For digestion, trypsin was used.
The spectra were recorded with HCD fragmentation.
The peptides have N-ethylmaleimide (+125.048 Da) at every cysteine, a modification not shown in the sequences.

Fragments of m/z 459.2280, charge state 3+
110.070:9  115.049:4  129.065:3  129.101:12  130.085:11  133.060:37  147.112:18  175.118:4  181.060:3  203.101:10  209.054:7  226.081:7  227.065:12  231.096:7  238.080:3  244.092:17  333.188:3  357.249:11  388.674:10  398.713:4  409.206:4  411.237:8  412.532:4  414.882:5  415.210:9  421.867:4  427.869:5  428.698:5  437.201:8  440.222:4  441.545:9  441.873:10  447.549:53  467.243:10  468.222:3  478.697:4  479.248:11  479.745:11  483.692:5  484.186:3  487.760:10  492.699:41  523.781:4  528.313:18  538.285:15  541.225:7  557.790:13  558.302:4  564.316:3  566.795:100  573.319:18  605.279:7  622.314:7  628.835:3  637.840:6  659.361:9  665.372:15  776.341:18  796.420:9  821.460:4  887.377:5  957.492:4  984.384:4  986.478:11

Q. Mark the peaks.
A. y11(2+) 566.795 | y1 147.112 | y5 528.313 | b2 244.092 | y10(2+) 538.285 | y6 665.372 | y11-H2O(2+) 557.790 | b2-NH3 227.065 | y1-H2O 129.101 | y9-NH3(2+)+i 479.745 | y3 357.249 | y1-NH3 130.085 | y9-NH3(2+) 479.248 | y9(2+) 487.760 | imm(H) 110.070 | y8(2+) 411.237 | y12-NH3(2+) 622.314 | b2-H2O 226.081 | b9-H2O 887.377 | y8 821.460 | y9-NH3 957.492 | y6(2+) 333.188

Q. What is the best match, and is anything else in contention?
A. DQGTH(ox)GVHGNPLK (highly likely)